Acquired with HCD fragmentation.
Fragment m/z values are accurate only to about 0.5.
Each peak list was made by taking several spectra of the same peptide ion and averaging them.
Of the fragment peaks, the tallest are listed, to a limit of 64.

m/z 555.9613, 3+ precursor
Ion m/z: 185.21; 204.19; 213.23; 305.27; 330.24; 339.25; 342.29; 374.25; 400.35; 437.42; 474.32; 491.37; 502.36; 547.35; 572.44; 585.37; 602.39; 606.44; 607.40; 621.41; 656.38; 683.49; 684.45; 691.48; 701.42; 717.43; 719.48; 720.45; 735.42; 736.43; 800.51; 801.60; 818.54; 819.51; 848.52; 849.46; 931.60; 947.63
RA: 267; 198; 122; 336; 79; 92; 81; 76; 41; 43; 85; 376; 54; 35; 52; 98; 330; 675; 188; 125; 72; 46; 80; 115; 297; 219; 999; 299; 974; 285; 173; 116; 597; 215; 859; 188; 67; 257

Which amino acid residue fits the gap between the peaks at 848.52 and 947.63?
The residue matching the gap of 99.11 is valine (V), residue mass 99.07.

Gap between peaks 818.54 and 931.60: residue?
The difference is 113.06, which corresponds to leucine or isoleucine (L/I), residue mass 113.08.

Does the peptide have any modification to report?
Modifications to report: none.

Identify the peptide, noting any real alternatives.
KNEFTVVLEDVSTGK
Match probability: 99%

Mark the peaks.
204.19	y2
305.27	y3
374.25	y4-H2O
474.32	y9(2+) or y5-NH3
491.37	y5
502.36	b4-NH3
602.39	b5-H2O
606.44	y6
607.40	y6+i
691.48	a6
701.42	b6-H2O
717.43	y7-H2O
719.48	b6
720.45	b6+i
735.42	y7
736.43	y7+i
800.51	b7-H2O
801.60	b7-H2O+i
818.54	b7
819.51	b7+i
848.52	y8
849.46	y8+i
931.60	b8
947.63	y9